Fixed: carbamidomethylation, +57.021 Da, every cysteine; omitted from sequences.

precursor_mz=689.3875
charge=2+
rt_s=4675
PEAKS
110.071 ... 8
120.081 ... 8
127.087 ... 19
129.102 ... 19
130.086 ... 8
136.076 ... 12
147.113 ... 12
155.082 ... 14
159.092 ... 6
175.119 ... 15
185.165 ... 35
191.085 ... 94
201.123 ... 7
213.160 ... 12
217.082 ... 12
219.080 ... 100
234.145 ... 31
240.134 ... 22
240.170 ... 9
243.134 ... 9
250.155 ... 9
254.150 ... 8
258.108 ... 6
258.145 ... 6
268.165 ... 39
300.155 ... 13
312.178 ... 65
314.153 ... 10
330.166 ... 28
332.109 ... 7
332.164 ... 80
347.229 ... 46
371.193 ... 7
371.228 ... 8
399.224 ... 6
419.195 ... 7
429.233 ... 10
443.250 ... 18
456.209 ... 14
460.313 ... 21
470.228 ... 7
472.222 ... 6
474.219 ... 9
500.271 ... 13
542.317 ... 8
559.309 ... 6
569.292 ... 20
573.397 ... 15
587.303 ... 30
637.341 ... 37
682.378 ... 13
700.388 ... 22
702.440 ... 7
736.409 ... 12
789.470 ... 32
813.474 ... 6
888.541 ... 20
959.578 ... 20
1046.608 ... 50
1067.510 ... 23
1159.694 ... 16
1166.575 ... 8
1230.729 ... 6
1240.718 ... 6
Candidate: M(ox)ALSAVSELILSK, confident, 99%
Elemental formula: C60H108N14O20S
Calculated mass: 1376.7585 Da
Precursor error: +1.4 ppm
Protein match: Calcium-dependent secretion activator 2 (CADPS2, Q86UW7)
Position in protein: 224-236
Organism: Homo sapiens
Order taken from the database: none
Peaks accounted for:
219.080  b2
191.085  a2
332.164  b3
1046.608  y10
347.229  y3
268.165  b3-CH4SO
789.470  y7
234.145  y2
330.166  int. SEL
240.134  int. SAV-H2O
460.313  y4
888.541  y8
959.578  y9
129.102  y1-H2O
443.250  int. SELI
1159.694  y11
573.397  y5
155.082  b2-CH4SO
217.082  int. SE
147.113  y1
429.233  int. VSEL
314.153  b3-H2O
243.134  int. EL
130.086  y1-NH3
371.228  int. LSAV
419.195  b4
702.440  y6
201.123  int. LS
472.222  b5-H2O
258.145  int. SAV
1230.729  y12

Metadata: Taxonomy: Homo sapiens. Recorded for this sample: clinical group: histologically normal; time: adult; material: frontal cortex; extract: SDS-PAGE gel protein fractionation; method: gel fractionation, LTQ Orbitrap Elite; fraction: 05. Enzyme: trypsin. The method of fragmentation was HCD.